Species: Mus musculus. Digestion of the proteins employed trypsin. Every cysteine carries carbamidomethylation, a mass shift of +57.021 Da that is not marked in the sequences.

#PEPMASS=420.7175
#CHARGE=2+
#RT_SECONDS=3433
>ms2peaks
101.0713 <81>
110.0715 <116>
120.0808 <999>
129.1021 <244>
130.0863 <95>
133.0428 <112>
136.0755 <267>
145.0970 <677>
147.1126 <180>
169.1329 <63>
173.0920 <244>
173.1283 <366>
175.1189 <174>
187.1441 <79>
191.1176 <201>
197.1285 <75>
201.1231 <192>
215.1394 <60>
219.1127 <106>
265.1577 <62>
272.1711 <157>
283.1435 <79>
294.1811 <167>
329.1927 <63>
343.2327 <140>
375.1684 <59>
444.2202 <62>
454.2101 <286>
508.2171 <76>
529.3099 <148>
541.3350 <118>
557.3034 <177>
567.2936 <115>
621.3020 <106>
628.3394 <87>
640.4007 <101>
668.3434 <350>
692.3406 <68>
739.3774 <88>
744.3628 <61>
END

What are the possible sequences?
#1 TATLCFK (confidence 99%)

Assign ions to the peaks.
120.08	imm(F)
129.10	y1-H2O+
130.09	y1-NH3+
133.04	imm(C(cam))
145.10	a2+
147.11	y1+
173.09	b2+
187.14	internal TL-CO
197.13	internal TL-H2O
215.14	internal TL
294.18	y2+
375.17	internal TLC
454.21	y3+
567.29	y4+
668.34	y5+
739.38	y6+

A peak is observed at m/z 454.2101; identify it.
For m/z 454.2101, the assignment is y3+: the last 3 residues (CFK), charge 1+.

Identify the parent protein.
A-kinase anchor protein 5 (Akap5, D3YVF0), residues 32 to 38.

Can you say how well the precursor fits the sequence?
Calc. m/z 420.7178, error -0.8 ppm.

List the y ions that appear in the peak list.
y1, y2, y3, y4, y5 and y6.